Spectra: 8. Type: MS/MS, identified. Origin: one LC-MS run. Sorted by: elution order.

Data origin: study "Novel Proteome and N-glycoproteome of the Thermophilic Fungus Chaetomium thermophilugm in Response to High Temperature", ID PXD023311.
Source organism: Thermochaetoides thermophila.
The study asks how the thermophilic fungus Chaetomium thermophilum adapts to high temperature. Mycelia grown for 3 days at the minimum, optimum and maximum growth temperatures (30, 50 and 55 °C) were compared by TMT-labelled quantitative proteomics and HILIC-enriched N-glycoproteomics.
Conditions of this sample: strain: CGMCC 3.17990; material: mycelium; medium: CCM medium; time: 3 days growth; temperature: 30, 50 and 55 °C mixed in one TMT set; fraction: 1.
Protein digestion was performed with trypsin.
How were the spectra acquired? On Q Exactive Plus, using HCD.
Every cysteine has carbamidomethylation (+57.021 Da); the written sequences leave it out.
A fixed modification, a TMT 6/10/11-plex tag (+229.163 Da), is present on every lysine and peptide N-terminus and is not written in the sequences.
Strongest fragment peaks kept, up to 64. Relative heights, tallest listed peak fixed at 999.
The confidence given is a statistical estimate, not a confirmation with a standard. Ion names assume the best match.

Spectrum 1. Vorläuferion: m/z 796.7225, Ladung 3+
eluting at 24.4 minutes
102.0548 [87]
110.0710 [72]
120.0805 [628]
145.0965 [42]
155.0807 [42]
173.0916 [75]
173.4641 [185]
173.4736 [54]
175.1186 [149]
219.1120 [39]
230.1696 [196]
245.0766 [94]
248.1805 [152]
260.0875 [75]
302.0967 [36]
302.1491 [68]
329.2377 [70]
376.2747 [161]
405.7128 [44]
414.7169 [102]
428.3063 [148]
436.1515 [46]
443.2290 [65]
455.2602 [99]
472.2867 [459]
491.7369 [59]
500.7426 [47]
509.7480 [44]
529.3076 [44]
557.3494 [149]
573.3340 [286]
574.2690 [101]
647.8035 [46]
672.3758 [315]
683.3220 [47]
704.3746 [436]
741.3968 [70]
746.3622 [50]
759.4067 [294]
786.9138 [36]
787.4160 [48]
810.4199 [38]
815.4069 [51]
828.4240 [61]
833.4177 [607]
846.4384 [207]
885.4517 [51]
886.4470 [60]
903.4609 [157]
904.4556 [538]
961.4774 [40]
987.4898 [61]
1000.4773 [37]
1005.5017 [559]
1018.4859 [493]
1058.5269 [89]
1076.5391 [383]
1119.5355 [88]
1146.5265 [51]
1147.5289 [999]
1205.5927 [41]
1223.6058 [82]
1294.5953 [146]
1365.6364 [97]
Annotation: 175.1186 (y(1)), 472.2867 (y(4)), 573.3340 (y(5)), 329.2377 (b(1)), 428.3063 (b(2)), 557.3494 (b(3)), 672.3758 (b(4)), 759.4067 (b(5)), 846.4384 (b(6)), 903.4609 (b(7)), 1018.4859 (b(8)), 1147.5289 (b(9)), 1294.5953 (b(10)), 1365.6364 (b(11)), 455.2602 (y(4)-NH3), 741.3968 (b(5)-H2O), 828.4240 (b(6)-H2O), 885.4517 (b(7)-H2O), 1000.4773 (b(8)-H2O), 1119.5355 (a(9)), 145.0965 (AT-CO internal), 155.0807 (AT-H2O internal), 173.0916 (AT internal), 219.1120 (FA internal), 245.0766 (ED internal), 260.0875 (SGD internal), 302.0967 (GDE internal), 102.0548 (Imm-E), 120.0805 (Imm-F), 230.1696 (intact tag), 886.4470 (b(7)-H2O 13C)
Candidates, best first:
1. VVEDSSGDEFATAEM(+15.99)TPSIR picked at isotope +2	90%
Elemental formula: C97[13C]4H161N24[15N]O39S
Calculated monoisotopic mass: 2385.1209 Da
Order not shown by the fragments: T12-M15, P17-I19

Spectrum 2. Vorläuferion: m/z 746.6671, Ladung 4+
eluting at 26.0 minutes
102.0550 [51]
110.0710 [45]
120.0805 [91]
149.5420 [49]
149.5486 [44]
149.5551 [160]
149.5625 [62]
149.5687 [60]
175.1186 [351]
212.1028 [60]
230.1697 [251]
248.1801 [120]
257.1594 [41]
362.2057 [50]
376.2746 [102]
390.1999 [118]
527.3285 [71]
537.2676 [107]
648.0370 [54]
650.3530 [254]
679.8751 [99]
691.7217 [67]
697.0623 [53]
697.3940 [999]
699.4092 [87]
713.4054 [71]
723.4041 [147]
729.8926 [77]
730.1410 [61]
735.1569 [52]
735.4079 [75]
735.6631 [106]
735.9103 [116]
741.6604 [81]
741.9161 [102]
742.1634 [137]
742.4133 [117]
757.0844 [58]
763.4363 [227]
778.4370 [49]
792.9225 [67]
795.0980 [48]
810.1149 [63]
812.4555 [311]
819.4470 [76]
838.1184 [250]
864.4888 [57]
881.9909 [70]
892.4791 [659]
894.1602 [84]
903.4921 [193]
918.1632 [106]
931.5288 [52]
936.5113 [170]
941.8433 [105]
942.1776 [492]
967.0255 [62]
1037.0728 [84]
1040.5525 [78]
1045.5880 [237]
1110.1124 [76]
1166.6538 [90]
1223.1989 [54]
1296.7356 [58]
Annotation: 175.1186 (y(1)), 527.3285 (y(5)), 713.4054 (y(6)), 1040.5525 (y(9)), 699.4092 (y(10) 2+), 812.4555 (y(12) 2+), 1045.5880 (y(16) 2+), 697.3940 (y(16) 3+), 1110.1124 (y(17) 2+), 1166.6538 (y(18) 2+), 1223.1989 (y(19) 2+), 1296.7356 (y(20) 2+), 390.1999 (b(1)), 537.2676 (b(2)), 650.3530 (b(3)), 763.4363 (b(4)), 892.4791 (b(5)), 679.8751 (b(9) 2+), 792.9225 (b(11) 2+), 648.0370 (b(12) 3+), 723.4041 (b(14) 3+), 757.0844 (b(15) 3+), 838.1184 (b(17) 3+), 903.4921 (b(19) 3+), 936.5113 (b(20) 3+), 257.1594 (y(2)-NH3), 881.9909 (y(13)-NH3 2+), 931.5288 (y(14)-NH3 2+), 1037.0728 (y(16)-NH3 2+), 362.2057 (a(1)), 864.4888 (a(5)), 741.6604 (parent-H2O 4+), 741.9161 (parent-NH3 4+), 212.1028 (PN internal), 102.0550 (Imm-E), 120.0805 (Imm-F), 230.1697 (intact tag), 742.1634 (parent-NH3 4+ 13C), 742.4133 (parent-NH3 4+ 13C2)
Candidates, best first:
1. CFLLEPNVRPEKPETWGPVVR picked at isotope +2	99%
Elemental formula: C131[13C]8H219N33[15N]2O35S
Calculated monoisotopic mass: 2980.6363 Da
Order not shown by the fragments: P6-R9, P10-E11, P13-E14, P18-V19

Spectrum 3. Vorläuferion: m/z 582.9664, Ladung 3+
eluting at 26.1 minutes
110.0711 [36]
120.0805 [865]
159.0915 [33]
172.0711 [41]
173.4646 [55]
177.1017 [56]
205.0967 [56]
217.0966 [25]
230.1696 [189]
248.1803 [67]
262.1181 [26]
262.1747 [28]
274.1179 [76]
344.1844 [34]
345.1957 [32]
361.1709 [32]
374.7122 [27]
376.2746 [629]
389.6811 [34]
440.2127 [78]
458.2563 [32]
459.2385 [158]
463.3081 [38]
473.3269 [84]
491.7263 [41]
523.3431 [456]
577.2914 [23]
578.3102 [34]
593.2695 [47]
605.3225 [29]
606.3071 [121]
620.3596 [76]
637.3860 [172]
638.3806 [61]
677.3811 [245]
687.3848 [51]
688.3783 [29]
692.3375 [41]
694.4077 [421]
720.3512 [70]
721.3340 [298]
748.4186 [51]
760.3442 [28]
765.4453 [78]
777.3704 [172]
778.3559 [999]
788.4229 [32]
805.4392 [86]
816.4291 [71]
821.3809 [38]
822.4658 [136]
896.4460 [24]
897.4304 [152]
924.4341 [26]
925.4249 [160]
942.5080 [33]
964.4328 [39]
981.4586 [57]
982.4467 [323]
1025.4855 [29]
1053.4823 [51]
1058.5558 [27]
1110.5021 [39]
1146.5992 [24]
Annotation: 376.2746 (y(1)), 523.3431 (y(2)), 262.1747 (y(2) 2+), 637.3860 (y(3)), 694.4077 (y(4)), 765.4453 (y(5)), 822.4658 (y(6)), 345.1957 (b(1)), 459.2385 (b(2)), 606.3071 (b(3)), 721.3340 (b(4)), 778.3559 (b(5)), 925.4249 (b(6)), 982.4467 (b(7)), 1053.4823 (b(8)), 1110.5021 (b(9)), 620.3596 (y(3)-NH3), 677.3811 (y(4)-NH3), 748.4186 (y(5)-NH3), 374.7122 (y(5)-NH3 2+), 805.4392 (y(6)-NH3), 760.3442 (b(5)-H2O), 964.4328 (b(7)-H2O), 578.3102 (a(3)), 897.4304 (a(6)), 1025.4855 (a(8)), 577.2914 (parent-NH3 3+), 172.0711 (GN internal), 177.1017 (GF-CO internal), 205.0967 (GF internal), 262.1181 (NF internal), 120.0805 (Imm-F), 230.1696 (intact tag)
Candidates, best first:
1. N(+0.98)NFDGFGAGNFK	95%
Elemental formula: C74[13C]8H117N17[15N]2O23
Calculated monoisotopic mass: 1745.8779 Da
Mass error: -0.3 ppm
Order not shown by the fragments: none

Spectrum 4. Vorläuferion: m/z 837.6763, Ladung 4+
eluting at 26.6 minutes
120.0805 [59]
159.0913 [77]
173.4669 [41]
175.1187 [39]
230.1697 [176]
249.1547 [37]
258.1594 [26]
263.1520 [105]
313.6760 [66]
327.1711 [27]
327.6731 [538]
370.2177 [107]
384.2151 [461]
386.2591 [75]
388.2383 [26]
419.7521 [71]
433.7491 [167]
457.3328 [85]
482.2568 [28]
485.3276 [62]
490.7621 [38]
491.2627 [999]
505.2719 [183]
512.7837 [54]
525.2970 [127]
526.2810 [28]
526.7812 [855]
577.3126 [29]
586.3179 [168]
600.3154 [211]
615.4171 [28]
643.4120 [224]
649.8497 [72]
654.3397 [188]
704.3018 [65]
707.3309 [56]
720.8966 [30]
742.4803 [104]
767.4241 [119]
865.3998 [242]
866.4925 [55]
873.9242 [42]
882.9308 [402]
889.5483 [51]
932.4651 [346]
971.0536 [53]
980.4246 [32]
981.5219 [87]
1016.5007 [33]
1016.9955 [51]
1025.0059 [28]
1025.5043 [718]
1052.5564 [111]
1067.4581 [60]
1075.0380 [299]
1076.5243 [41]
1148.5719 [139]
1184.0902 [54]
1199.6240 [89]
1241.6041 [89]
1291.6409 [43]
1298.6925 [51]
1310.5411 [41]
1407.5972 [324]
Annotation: 175.1187 (y(1)), 505.2719 (y(5)), 707.3309 (y(7)), 865.3998 (y(9)), 980.4246 (y(10)), 1067.4581 (y(11)), 1310.5411 (y(14)), 1407.5972 (y(15)), 704.3018 (y(15) 2+), 882.9308 (y(16) 2+), 932.4651 (y(17) 2+), 1025.5043 (y(18) 2+), 1075.0380 (y(19) 2+), 1148.5719 (y(20) 2+), 1184.0902 (y(21) 2+), 1241.6041 (y(22) 2+), 388.2383 (b(2)), 525.2970 (b(3)), 263.1520 (b(3) 2+), 654.3397 (b(4)), 327.6731 (b(4) 2+), 767.4241 (b(5)), 384.2151 (b(5) 2+), 866.4925 (b(6)), 433.7491 (b(6) 2+), 981.5219 (b(7)), 491.2627 (b(7) 2+), 1052.5564 (b(8)), 526.7812 (b(8) 2+), 1199.6240 (b(9)), 600.3154 (b(9) 2+), 1298.6925 (b(10)), 649.8497 (b(10) 2+), 971.0536 (b(13) 2+), 873.9242 (y(16)-H2O 2+), 1016.5007 (y(18)-H2O 2+), 1016.9955 (y(18)-NH3 2+), 482.2568 (b(7)-H2O 2+), 457.3328 (VK internal), 643.4120 (WVK internal), 742.4803 (VWVK internal), 120.0805 (Imm-F), 159.0913 (Imm-W), 230.1697 (intact tag)
Candidates, best first:
1. TGHELVDAFVWVKPGGESDGTSDTSAAR	99%
Elemental formula: C140[13C]8H229N37[15N]2O49
Calculated monoisotopic mass: 3346.6835 Da
Mass error: -2.2 ppm
Order not shown by the fragments: T1-G2, G15-E17, G20-T21, S22-D23, T24-A27

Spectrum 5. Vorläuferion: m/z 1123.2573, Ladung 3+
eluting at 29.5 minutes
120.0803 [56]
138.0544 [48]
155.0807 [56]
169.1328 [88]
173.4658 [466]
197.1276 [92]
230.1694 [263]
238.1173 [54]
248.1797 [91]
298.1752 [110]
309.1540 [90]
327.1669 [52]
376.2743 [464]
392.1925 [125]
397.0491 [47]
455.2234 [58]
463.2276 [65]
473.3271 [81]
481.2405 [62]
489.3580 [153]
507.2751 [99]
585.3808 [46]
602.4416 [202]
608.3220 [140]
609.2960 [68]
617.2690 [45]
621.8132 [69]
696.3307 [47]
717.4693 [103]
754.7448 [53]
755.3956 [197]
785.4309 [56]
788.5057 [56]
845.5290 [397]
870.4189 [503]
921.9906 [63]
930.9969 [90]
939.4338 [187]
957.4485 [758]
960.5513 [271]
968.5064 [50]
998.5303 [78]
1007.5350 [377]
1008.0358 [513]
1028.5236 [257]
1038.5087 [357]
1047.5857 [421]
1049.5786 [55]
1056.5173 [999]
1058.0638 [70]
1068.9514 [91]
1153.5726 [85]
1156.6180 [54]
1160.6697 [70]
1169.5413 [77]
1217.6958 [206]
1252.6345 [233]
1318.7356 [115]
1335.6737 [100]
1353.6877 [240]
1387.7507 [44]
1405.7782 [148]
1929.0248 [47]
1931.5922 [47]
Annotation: 376.2743 (y(1)), 489.3580 (y(2)), 602.4416 (y(3)), 717.4693 (y(4)), 788.5057 (y(5)), 845.5290 (y(6)), 960.5513 (y(7)), 1047.5857 (y(8)), 1160.6697 (y(9)), 1217.6958 (y(10)), 1318.7356 (y(11)), 1405.7782 (y(12)), 1007.5350 (y(19) 2+), 1058.0638 (y(20) 2+), 507.2751 (b(2)), 608.3220 (b(3)), 755.3956 (b(4)), 870.4189 (b(5)), 957.4485 (b(6)), 1056.5173 (b(7)), 1153.5726 (b(8)), 1252.6345 (b(9)), 1353.6877 (b(10)), 1387.7507 (y(12)-H2O), 921.9906 (y(17)-NH3 2+), 998.5303 (y(19)-H2O 2+), 939.4338 (b(6)-H2O), 1038.5087 (b(7)-H2O), 1335.6737 (b(10)-H2O), 1028.5236 (a(7)), 155.0807 (PG internal), 169.1328 (VP-CO internal), 197.1276 (VP internal), 298.1752 (PVT internal), 309.1540 (PGPG internal), 327.1669 (PGTA internal), 455.2234 (PGTAQ internal), 481.2405 (PGPGTA internal), 120.0803 (Imm-F), 230.1694 (intact tag), 1008.0358 (y(19) 2+ 13C)
Candidates, best first:
1. NYTFDSVPVTPGPGTAQSTGLSN(+0.98)GADLLK picked at isotope +1	90%
Elemental formula: C143[13C]8H238N34[15N]2O50
Calculated monoisotopic mass: 3365.7397 Da
Order not shown by the fragments: N1-Y2, P11-Q17

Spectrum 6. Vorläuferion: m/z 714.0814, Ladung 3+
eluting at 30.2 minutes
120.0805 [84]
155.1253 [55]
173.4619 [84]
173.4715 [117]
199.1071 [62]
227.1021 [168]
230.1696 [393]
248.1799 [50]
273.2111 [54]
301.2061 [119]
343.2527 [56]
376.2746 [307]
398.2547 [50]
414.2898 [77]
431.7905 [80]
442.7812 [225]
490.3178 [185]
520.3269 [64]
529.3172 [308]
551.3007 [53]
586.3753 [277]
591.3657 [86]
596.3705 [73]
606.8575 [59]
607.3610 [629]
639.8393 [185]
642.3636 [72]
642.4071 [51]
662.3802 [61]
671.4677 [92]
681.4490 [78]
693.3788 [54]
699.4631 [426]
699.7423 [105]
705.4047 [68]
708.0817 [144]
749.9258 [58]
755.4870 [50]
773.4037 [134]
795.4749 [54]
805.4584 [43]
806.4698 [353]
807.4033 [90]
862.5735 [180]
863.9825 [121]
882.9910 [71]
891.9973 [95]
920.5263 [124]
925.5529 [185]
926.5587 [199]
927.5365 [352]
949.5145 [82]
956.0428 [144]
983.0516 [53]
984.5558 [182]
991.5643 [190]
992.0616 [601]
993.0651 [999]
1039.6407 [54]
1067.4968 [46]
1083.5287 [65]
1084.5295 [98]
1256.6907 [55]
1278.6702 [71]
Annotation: 376.2746 (y(1)), 862.5735 (y(3)), 431.7905 (y(3) 2+), 596.3705 (y(6) 2+), 693.3788 (y(8) 2+), 749.9258 (y(9) 2+), 806.4698 (y(10) 2+), 863.9825 (y(11) 2+), 920.5263 (y(12) 2+), 301.2061 (b(1)), 414.2898 (b(2)), 529.3172 (b(3)), 642.4071 (b(4)), 755.4870 (b(5)), 949.5145 (b(7)), 1278.6702 (b(10)), 882.9910 (b(12) 2+), 273.2111 (a(1)), 708.0817 (parent-H2O 3+), 230.1696 (intact tag)
Candidates, best first:
1. AIDILGDLTDKEK with a sodium ion in place of a proton (+21.982 Da); the site is not settled	90%

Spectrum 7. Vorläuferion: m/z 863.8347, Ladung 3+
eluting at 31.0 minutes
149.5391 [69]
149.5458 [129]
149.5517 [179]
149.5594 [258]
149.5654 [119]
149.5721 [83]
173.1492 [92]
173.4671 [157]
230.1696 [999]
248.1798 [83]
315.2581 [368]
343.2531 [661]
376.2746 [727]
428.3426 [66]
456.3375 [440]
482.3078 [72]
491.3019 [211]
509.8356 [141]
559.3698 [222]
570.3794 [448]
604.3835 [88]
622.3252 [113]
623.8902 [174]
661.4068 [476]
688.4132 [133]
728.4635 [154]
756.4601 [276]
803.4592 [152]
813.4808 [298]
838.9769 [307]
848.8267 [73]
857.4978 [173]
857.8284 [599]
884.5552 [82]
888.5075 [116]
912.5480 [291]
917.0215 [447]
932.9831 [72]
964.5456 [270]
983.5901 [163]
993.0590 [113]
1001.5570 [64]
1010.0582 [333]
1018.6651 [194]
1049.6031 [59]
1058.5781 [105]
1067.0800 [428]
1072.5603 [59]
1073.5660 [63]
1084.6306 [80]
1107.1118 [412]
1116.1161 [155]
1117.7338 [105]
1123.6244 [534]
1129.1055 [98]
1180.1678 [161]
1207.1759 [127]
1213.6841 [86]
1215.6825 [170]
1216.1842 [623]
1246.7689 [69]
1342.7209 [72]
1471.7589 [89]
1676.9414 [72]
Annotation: 376.2746 (y(1)), 491.3019 (y(2)), 604.3835 (y(3)), 661.4068 (y(4)), 1018.6651 (y(5)), 509.8356 (y(5) 2+), 1117.7338 (y(6)), 559.3698 (y(6) 2+), 1246.7689 (y(7)), 623.8902 (y(7) 2+), 688.4132 (y(8) 2+), 803.4592 (y(10) 2+), 1676.9414 (y(11)), 838.9769 (y(11) 2+), 888.5075 (y(12) 2+), 917.0215 (y(13) 2+), 1010.0582 (y(14) 2+), 1067.0800 (y(15) 2+), 1123.6244 (y(16) 2+), 343.2531 (b(1)), 456.3375 (b(2)), 570.3794 (b(3)), 756.4601 (b(4)), 813.4808 (b(5)), 912.5480 (b(6)), 983.5901 (b(7)), 1084.6306 (b(8)), 1213.6841 (b(9)), 1342.7209 (b(10)), 1471.7589 (b(11)), 964.5456 (b(13) 2+), 993.0590 (b(14) 2+), 1049.6031 (b(15) 2+), 1107.1118 (b(16) 2+), 315.2581 (a(1)), 428.3426 (a(2)), 728.4635 (a(4)), 884.5552 (a(6)), 857.4978 (parent-H2O 3+), 857.8284 (parent-NH3 3+), 230.1696 (intact tag)
Candidates, best first:
1. IINWGVATEEEVKGIDK picked at isotope +1	99%
Elemental formula: C109[13C]12H197N24[15N]3O34
Calculated monoisotopic mass: 2587.4830 Da
Order not shown by the fragments: none

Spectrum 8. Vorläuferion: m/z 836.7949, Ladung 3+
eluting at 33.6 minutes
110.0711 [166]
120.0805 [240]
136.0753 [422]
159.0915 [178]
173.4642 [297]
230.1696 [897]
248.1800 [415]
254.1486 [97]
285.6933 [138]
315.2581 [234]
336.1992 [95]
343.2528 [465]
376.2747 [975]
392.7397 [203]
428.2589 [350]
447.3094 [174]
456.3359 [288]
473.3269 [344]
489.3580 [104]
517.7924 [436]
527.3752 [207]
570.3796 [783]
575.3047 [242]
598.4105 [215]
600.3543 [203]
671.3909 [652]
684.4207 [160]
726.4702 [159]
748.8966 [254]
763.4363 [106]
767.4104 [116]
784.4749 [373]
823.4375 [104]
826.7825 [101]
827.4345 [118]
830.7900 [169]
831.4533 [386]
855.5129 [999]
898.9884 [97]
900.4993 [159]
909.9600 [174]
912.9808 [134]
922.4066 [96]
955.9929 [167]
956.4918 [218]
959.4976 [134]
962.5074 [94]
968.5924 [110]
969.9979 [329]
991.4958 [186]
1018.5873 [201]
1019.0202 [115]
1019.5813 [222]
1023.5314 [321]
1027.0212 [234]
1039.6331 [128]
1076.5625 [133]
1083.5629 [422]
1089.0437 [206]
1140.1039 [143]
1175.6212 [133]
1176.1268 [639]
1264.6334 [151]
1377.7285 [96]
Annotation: 376.2747 (y(1)), 473.3269 (y(2)), 570.3796 (y(3)), 285.6933 (y(3) 2+), 684.4207 (y(4)), 575.3047 (y(8) 2+), 1264.6334 (y(9)), 1377.7285 (y(10)), 827.4345 (y(12) 2+), 955.9929 (y(14) 2+), 991.4958 (y(15) 2+), 1027.0212 (y(16) 2+), 1083.5629 (y(17) 2+), 343.2528 (b(1)), 456.3359 (b(2)), 527.3752 (b(3)), 598.4105 (b(4)), 726.4702 (b(5)), 855.5129 (b(6)), 315.2581 (a(1)), 830.7900 (parent-H2O 3+), 136.0753 (Imm-Y), 230.1696 (intact tag), 956.4918 (y(14) 2+ 13C)
Candidates, best first:
1. IIAAQEYLLDDLSQNPPK + a sodium ion in place of a proton (+21.982 Da) (site open)	90%